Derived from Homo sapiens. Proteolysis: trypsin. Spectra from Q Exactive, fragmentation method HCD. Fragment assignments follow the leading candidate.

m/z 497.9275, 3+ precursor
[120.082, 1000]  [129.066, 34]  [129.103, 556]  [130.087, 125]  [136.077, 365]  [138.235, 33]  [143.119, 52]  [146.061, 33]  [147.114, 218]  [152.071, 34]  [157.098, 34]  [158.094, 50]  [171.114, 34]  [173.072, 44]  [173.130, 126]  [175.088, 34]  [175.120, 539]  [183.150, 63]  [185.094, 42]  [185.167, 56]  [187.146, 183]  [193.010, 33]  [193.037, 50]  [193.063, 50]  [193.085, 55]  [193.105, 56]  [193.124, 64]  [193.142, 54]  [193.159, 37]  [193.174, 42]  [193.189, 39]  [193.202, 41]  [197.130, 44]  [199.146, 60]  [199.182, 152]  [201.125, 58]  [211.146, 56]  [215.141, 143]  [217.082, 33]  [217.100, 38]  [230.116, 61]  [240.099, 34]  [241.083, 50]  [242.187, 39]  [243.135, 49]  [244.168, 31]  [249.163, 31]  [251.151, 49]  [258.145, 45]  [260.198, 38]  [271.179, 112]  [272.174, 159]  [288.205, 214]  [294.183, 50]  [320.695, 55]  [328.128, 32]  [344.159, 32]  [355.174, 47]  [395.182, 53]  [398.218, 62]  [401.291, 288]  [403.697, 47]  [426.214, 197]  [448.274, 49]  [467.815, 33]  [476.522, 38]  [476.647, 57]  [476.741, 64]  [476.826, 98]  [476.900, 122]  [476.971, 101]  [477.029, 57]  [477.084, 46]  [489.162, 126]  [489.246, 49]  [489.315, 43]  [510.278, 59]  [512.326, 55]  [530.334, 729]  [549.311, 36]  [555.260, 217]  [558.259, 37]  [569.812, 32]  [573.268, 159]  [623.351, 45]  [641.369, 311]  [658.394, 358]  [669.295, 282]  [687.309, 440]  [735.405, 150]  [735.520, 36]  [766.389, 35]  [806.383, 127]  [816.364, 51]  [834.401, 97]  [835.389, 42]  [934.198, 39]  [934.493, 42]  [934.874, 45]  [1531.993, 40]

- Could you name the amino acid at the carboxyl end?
  Arginine, written R.

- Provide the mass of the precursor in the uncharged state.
  The m/z less the proton mass (1.00728), all multiplied by 3, is 1490.761 Da.

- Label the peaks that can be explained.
  120.082 (immonium F), 158.094 (y1-NH3), 175.120 (y1), 215.141 (int(EL-CO)), 217.082 (b2), 243.135 (int(EL)), 271.179 (y2-NH3), 288.205 (y2), 320.695 (y5-H2O 2+), 344.159 (b6 2+), 355.174 (b3-H2O), 401.291 (y3), 426.214 (b4-H2O), 512.326 (y4-H2O), 530.334 (y4), 555.260 (b5-H2O), 573.268 (b5), 641.369 (y5-NH3), 658.394 (y5), 669.295 (b6-H2O), 687.309 (b6), 816.364 (b7-H2O)

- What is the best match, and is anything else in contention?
  - ESRAENFQELLR - 99%

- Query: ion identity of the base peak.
  Peak at m/z 120.082, assigned immonium F: the immonium ion of phenylalanine.

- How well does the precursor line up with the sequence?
  The m/z calculates to 497.9232, so the error is +8.6 ppm.